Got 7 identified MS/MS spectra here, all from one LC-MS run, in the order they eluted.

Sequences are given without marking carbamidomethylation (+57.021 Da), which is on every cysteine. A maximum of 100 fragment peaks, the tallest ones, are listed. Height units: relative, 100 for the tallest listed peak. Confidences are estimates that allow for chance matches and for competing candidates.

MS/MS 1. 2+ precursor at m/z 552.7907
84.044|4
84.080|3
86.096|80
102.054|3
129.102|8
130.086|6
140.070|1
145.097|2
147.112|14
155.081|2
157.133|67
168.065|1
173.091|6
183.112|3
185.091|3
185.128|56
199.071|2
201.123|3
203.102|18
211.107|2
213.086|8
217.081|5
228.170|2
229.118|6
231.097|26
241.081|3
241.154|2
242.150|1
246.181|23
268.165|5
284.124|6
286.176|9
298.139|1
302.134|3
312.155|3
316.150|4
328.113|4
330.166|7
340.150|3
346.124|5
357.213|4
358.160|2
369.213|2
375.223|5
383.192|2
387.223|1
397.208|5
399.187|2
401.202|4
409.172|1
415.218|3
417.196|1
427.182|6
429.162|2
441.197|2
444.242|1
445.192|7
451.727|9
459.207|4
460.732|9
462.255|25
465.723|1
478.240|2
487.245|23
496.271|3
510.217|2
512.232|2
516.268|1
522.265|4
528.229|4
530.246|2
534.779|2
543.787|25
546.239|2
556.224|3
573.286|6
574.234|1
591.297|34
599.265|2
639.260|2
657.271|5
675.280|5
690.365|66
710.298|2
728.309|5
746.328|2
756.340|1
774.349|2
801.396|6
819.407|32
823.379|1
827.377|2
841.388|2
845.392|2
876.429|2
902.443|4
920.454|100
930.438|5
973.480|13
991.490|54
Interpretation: IATEVESEVK
Certainty: confident
Peak annotations: 147.11 (y1 +K) | 246.18 (y2 +V) | 375.22 (y3 +E) | 462.26 (y4 +S) | 591.30 (y5 +E) | 690.37 (y6 +V) | 819.41 (y7 +E) | 920.45 (y8 +T) | 460.73 (y8(2+)) | 991.49 (y9 +A) | 185.13 (b2 +IA) | 286.18 (b3 +T) | 415.22 (b4 +E) | 129.10 (y1-H2O) | 130.09 (y1-NH3) | 228.17 (y2-H2O) | 357.21 (y3-H2O) | 444.24 (y4-H2O) | 573.29 (y5-H2O) | 801.40 (y7-H2O) | 401.20 (y7-H2O(2+)) | 902.44 (y8-H2O) | 451.73 (y8-H2O(2+)) | 973.48 (y9-H2O) | 487.25 (y9-H2O(2+)) | 268.17 (b3-H2O) | 397.21 (b4-H2O) | 496.27 (b5-H2O) | 841.39 (b8-H2O) | 157.13 (a2) | 387.22 (a4) | 543.79 (parent-H2O(2+)) | 145.10 (int AT-CO) | 155.08 (int AT-H2O) | 173.09 (int AT) | 199.07 (int ES-H2O) | 201.12 (int EV-CO) | 203.10 (int TE-CO) | 211.11 (int EV-H2O) | 213.09 (int TE-H2O) | 217.08 (int ES) | 229.12 (int EV) | 231.10 (int TE) | 284.12 (int ATE-H2O) | 298.14 (int VES-H2O) | 302.13 (int ATE) | 312.16 (int TEV-H2O) | 316.15 (int VES) | 328.11 (int ESE-H2O) | 330.17 (int TEV) | 340.15 (int EVE-H2O) | 346.12 (int ESE) | 358.16 (int EVE) | 445.19 (int EVES) | 459.21 (int TEVE) | 84.04 (imm. E-H2O) | 84.08 (imm. K-NH3) | 86.10 (imm. L/I) | 102.05 (imm. E)

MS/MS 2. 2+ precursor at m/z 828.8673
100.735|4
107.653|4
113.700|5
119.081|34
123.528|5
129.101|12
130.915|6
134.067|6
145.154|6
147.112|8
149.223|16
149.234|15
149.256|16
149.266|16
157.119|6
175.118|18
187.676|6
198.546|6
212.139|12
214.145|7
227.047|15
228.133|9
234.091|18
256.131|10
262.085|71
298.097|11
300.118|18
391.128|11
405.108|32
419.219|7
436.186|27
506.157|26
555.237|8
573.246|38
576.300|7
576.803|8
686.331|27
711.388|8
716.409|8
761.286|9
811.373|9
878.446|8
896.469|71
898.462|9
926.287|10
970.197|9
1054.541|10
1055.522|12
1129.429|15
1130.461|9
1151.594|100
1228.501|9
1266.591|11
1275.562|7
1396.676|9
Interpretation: TCEDPGTPILHCEK
Certainty: confident
Peak annotations: 147.11 (y1 +K) | 436.19 (y3 +CE) | 573.25 (y4 +H) | 686.33 (y5 +L) | 896.47 (y7 +PI) | 1054.54 (y9 +GT) | 1151.59 (y10 +P) | 576.30 (y10(2+)) | 262.09 (b2 +TC) | 391.13 (b3 +E) | 506.16 (b4 +D) | 761.29 (b7 +PGT) | 129.10 (y1-H2O) | 555.24 (y4-H2O) | 878.45 (y7-H2O) | 234.09 (a2) | 256.13 (int PGT) | 298.10 (int HC) | 405.11 (int CED) | 576.80 (y10(2+) iso1)

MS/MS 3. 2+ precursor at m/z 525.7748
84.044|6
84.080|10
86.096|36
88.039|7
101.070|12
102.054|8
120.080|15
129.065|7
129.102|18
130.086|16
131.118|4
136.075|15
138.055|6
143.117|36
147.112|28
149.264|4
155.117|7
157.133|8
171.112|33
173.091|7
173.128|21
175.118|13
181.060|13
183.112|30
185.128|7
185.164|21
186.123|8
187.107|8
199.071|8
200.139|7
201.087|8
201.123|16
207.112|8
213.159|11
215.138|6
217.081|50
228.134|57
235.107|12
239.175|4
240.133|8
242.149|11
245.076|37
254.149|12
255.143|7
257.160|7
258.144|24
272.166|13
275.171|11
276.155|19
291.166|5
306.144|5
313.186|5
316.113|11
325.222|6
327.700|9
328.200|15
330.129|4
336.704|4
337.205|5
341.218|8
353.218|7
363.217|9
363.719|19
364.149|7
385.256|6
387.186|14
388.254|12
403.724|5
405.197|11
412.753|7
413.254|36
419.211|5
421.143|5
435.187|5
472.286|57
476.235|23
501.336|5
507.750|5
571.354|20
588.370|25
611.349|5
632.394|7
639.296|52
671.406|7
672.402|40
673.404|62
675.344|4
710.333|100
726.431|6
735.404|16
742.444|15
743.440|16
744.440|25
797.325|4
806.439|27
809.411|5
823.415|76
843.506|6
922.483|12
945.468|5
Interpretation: GAVLAYAEEK
Certainty: confident
Peak annotations: 147.11 (y1 +K) | 276.16 (y2 +E) | 405.20 (y3 +E) | 476.24 (y4 +A) | 639.30 (y5 +Y) | 710.33 (y6 +A) | 823.42 (y7 +L) | 922.48 (y8 +V) | 129.07 (b2 +GA) | 228.13 (b3 +V) | 341.22 (b4 +L) | 129.10 (y1-H2O) | 130.09 (y1-NH3) | 258.14 (y2-H2O) | 387.19 (y3-H2O) | 101.07 (a2) | 200.14 (a3) | 306.14 (int AYA) | 330.13 (int AEE) | 364.15 (int YAE) | 435.19 (int AYAE) | 84.04 (imm. E-H2O) | 84.08 (imm. K-NH3) | 86.10 (imm. L/I) | 102.05 (imm. E) | 136.08 (imm. Y)

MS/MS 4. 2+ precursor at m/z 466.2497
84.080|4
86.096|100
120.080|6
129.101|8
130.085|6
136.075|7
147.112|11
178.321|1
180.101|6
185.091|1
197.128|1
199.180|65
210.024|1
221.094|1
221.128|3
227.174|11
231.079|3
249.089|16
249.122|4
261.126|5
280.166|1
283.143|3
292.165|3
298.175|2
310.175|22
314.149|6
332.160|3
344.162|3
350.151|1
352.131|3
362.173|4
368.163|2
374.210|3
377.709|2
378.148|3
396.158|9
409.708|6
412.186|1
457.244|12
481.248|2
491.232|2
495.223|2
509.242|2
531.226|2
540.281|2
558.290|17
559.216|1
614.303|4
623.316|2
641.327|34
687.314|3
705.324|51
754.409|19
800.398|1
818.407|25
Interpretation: IIM(+15.99)TFYK
Certainty: confident
Peak annotations: 147.11 (y1 +K) | 310.18 (y2 +Y) | 457.24 (y3 +F) | 558.29 (y4 +T) | 705.32 (y5 +M(+15.99)) | 818.41 (y6 +I) | 409.71 (y6(2+)) | 227.17 (b2 +II) | 374.21 (b3 +M(+15.99)) | 129.10 (y1-H2O) | 130.09 (y1-NH3) | 292.17 (y2-H2O) | 540.28 (y4-H2O) | 641.33 (y5-CH4SO) | 687.31 (y5-H2O) | 344.16 (y5-H2O(2+)) | 754.41 (y6-CH4SO) | 800.40 (y6-H2O) | 377.71 (y6-CH4SO(2+)) | 199.18 (a2) | 221.09 (int M(+15.99)T-CO) | 221.13 (int TF-CO) | 231.08 (int M(+15.99)T-H2O) | 249.09 (int M(+15.99)T) | 249.12 (int TF) | 261.13 (int IM(+15.99)) | 362.17 (int IM(+15.99)T) | 378.15 (int M(+15.99)TF-H2O) | 396.16 (int M(+15.99)TF) | 412.19 (int TFY) | 509.24 (int IM(+15.99)TF) | 559.22 (int M(+15.99)TFY) | 84.08 (imm. K-NH3) | 86.10 (imm. L/I) | 120.08 (imm. F) | 136.08 (imm. Y)

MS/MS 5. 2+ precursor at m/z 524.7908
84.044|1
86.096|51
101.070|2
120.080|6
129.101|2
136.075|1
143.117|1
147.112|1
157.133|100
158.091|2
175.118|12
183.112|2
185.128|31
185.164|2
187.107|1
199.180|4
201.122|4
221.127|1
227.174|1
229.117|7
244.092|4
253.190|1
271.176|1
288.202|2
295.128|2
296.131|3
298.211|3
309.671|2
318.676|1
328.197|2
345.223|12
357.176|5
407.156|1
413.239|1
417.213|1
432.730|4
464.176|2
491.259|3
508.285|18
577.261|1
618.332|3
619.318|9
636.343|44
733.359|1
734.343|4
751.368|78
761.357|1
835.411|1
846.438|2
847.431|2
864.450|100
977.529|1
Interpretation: AIIDQYGIR
Certainty: confident
Peak annotations: 175.12 (y1 +R) | 288.20 (y2 +I) | 345.22 (y3 +G) | 508.29 (y4 +Y) | 636.34 (y5 +Q) | 318.68 (y5(2+)) | 751.37 (y6 +D) | 864.45 (y7 +I) | 432.73 (y7(2+)) | 977.53 (y8 +I) | 185.13 (b2 +AI) | 298.21 (b3 +I) | 413.24 (b4 +D) | 158.09 (y1-NH3) | 271.18 (y2-NH3) | 328.20 (y3-NH3) | 491.26 (y4-NH3) | 619.32 (y5-NH3) | 733.36 (y6-H2O) | 734.34 (y6-NH3) | 846.44 (y7-H2O) | 847.43 (y7-NH3) | 157.13 (a2) | 199.18 (int II-CO) | 201.12 (int ID-CO) | 227.17 (int II) | 229.12 (int ID) | 244.09 (int DQ) | 357.18 (int IDQ) | 407.16 (int DQY) | 464.18 (int DQYG) | 84.04 (imm. Q-NH3) | 86.10 (imm. L/I) | 101.07 (imm. Q) | 136.08 (imm. Y)

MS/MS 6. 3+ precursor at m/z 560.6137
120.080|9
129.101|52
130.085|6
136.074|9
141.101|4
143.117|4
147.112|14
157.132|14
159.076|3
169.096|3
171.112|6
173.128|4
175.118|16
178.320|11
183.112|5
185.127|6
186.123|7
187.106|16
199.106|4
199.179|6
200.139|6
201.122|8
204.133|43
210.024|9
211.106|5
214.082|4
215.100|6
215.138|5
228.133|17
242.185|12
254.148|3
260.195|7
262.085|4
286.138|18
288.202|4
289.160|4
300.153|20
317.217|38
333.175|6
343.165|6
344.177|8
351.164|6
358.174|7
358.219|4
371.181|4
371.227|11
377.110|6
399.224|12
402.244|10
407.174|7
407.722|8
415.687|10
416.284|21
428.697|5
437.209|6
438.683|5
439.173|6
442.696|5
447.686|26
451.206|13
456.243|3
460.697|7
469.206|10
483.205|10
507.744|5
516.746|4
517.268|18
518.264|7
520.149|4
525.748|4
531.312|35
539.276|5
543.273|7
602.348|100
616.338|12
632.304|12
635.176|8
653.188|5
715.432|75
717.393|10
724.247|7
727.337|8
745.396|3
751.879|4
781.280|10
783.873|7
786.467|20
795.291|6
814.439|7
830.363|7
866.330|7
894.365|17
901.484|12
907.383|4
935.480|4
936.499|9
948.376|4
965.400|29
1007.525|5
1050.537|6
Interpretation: LKEM(+15.99)NM(+15.99)DALADVLGK
Certainty: confident
Peak annotations: 147.11 (y1 +K) | 204.13 (y2 +G) | 317.22 (y3 +L) | 416.28 (y4 +V) | 531.31 (y5 +D) | 602.35 (y6 +A) | 715.43 (y7 +L) | 358.22 (y7(2+)) | 786.47 (y8 +A) | 437.21 (y12(3+)) | 783.87 (y14(2+) +KE) | 242.19 (b2 +LK) | 371.23 (b3 +E) | 518.26 (b4 +M(+15.99)) | 632.30 (b5 +N) | 894.37 (b7 +M(+15.99)D) | 447.69 (b7(2+)) | 965.40 (b8 +A) | 483.21 (b8(2+)) | 129.10 (y1-H2O) | 130.09 (y1-NH3) | 186.12 (y2-H2O) | 187.11 (y2-NH3) | 751.88 (y14-CH4SO(2+)) | 830.36 (b7-CH4SO) | 438.68 (b7-H2O(2+)) | 439.17 (b7-NH3(2+)) | 948.38 (b8-NH3) | 143.12 (int LG-CO) | 157.13 (int AL-CO) | 171.11 (int LG) | 185.13 (int AL) | 215.10 (int DV) | 262.09 (int M(+15.99)N) | 286.14 (int ADV) | 300.15 (int DAL) | 377.11 (int NM(+15.99)D) | 399.22 (int LADV)

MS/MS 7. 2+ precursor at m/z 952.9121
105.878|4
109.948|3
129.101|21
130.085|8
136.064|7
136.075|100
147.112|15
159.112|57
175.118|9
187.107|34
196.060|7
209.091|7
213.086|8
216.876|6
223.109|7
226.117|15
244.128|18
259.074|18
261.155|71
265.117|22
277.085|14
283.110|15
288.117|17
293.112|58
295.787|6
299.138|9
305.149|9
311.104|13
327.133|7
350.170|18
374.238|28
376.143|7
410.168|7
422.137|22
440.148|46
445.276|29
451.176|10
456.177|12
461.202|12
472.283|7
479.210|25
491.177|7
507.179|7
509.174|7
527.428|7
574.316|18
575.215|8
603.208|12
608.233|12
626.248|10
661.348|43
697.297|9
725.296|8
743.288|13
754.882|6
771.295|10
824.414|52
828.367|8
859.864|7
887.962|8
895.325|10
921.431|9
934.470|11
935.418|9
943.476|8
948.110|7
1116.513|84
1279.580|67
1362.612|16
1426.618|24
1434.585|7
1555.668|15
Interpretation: SVYEM(+15.99)YYEYSEAINK
Certainty: confident
Peak annotations: 147.11 (y1 +K) | 261.16 (y2 +N) | 374.24 (y3 +I) | 445.28 (y4 +A) | 574.32 (y5 +E) | 661.35 (y6 +S) | 824.41 (y7 +Y) | 1116.51 (y9 +YE) | 1279.58 (y10 +Y) | 1426.62 (y11 +M(+15.99)) | 1555.67 (y12 +E) | 859.86 (y13(2+) +Y) | 187.11 (b2 +SV) | 350.17 (b3 +Y) | 479.21 (b4 +E) | 626.25 (b5 +M(+15.99)) | 129.10 (y1-H2O) | 130.09 (y1-NH3) | 244.13 (y2-NH3) | 1362.61 (y11-CH4SO) | 461.20 (b4-H2O) | 608.23 (b5-H2O) | 771.30 (b6-H2O) | 159.11 (a2) | 259.07 (int EM(+15.99)-H2O) | 265.12 (int YE-CO) | 277.09 (int EM(+15.99)) | 283.11 (int M(+15.99)Y-CO) | 288.12 (int SEA) | 293.11 (int YE) | 299.14 (int YY-CO) | 311.10 (int M(+15.99)Y) | 327.13 (int YY) | 422.14 (int YEM(+15.99)-H2O) | 440.15 (int YEM(+15.99)) | 456.18 (int YYE) | 603.21 (int YEM(+15.99)Y) | 136.08 (imm. Y)

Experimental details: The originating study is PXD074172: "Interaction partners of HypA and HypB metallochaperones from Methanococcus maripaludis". The sample was prepared from Methanococcus maripaludis. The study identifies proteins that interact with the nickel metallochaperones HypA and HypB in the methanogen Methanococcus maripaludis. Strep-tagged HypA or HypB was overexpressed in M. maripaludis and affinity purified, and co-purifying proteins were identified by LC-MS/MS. Recorded for this sample: material: Strep-Tactin affinity-purified protein complexes. Proteins were digested with trypsin. Spectrometer: Orbitrap Fusion Lumos.